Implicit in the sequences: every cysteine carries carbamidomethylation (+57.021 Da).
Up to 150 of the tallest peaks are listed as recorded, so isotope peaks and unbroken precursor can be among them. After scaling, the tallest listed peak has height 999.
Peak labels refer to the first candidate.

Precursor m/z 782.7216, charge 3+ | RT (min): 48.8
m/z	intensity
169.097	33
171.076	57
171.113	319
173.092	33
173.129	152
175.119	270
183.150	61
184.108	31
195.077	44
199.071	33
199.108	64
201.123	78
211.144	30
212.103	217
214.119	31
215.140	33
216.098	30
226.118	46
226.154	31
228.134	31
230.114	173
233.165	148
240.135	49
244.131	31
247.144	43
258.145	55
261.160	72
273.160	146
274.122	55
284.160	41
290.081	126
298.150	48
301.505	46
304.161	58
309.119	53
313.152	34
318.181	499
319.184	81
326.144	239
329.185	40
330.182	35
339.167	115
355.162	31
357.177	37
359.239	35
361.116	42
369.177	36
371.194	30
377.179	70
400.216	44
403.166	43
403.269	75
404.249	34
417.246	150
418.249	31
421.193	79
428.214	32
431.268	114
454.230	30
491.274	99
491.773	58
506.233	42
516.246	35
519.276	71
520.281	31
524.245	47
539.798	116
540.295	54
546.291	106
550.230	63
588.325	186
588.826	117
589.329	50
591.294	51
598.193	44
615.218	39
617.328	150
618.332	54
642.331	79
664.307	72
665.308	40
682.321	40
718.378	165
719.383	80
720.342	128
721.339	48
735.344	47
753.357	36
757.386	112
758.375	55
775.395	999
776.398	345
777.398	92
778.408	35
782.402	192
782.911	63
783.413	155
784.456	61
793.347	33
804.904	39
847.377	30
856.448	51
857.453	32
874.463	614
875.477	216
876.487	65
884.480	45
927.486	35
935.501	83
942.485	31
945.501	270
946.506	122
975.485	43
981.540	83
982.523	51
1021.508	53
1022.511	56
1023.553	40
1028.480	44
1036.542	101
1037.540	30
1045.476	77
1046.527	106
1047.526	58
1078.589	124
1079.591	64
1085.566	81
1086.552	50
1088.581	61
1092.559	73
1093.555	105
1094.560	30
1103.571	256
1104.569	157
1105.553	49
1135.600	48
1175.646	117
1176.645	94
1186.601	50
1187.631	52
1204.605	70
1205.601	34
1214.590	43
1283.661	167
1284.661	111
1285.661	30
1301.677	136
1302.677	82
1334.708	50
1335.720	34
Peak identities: 175.119 y1 +R, 304.161 y2 +E, 417.246 y3 +L, 546.291 y4 +E, 617.328 y5 +A, 718.378 y6 +T, 775.395 y7 +G, 874.463 y8 +V, 945.501 y9 +A, 1103.571 y11 +GT, 1204.605 y12 +T, 1301.677 y13 +P, 171.113 b2 +AV, 318.181 b3 +F, 431.268 b4 +L, 591.294 b5 +C, 720.342 b6 +E, 1045.476 b9 +PNN, 400.216 y3-NH3, 757.386 y7-H2O, 758.375 y7-NH3, 856.448 y8-H2O, 927.486 y9-H2O, 1085.566 y11-H2O, 1086.552 y11-NH3, 1186.601 y12-H2O, 1283.661 y13-H2O, 642.331 y13-H2O^2, 804.904 y16-H2O^2, 403.269 a4, 173.092 int. TA, 184.108 int. PN-CO, 199.108 int. PT, 212.103 int. PN, 228.134 int. AVG, 230.114 int. GTA, 233.165 int. FL-CO, 240.135 int. VGT-H2O, 247.144 int. VF, 258.145 int. VGT, 261.160 int. FL, 274.122 int. LC, 290.081 int. CE, 313.152 int. NPT, 326.144 int. PNN, 329.185 int. GTAV, 357.177 int. PTGT, 403.166 int. LCE, 421.193 int. FLC, 428.214 int. PTGTA, 524.245 int. PNNPT, 550.230 int. FLCE, 319.184 b3 13C, 418.249 y3 13C, 618.332 y5 13C, 719.383 y6 13C, 721.339 b6 13C, 776.398 y7 13C, 777.398 y7 13C2, 778.408 y7 13C3, 857.453 y8-H2O 13C, 946.506 y9 13C, 1104.569 y11 13C, 1284.661 y13-H2O 13C, 1285.661 y13-H2O 13C2, 1302.677 y13 13C
ID: AVFLCEPNNPTGTAVGTAELER [99%]
Mods: only the fixed ones | Elemental formula: C100H160N28O35S | Precursor error: +4.6 ppm | Explained intensity: 61% | Bond coverage: 17 of 21 | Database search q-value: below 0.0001 | Measured neutral mass: 2345.143 Da
Probable second peptide in the scan: SITSPPPPEALDALR, 2+, precursor 782.42. Ions: 201.123 b2, 359.239 y3, 884.480 y8, 981.540 y9, 1078.589 y10, 1175.646 y11, 1205.601 b12

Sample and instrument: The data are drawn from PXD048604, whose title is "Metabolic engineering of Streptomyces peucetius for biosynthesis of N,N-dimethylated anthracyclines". Source organism: Streptomyces peucetius subsp. caesius. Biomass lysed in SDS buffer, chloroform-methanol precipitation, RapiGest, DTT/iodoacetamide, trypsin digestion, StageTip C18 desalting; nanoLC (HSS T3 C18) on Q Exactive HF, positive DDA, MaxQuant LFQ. The digestion used trypsin. Acquired on Q Exactive HF with HCD.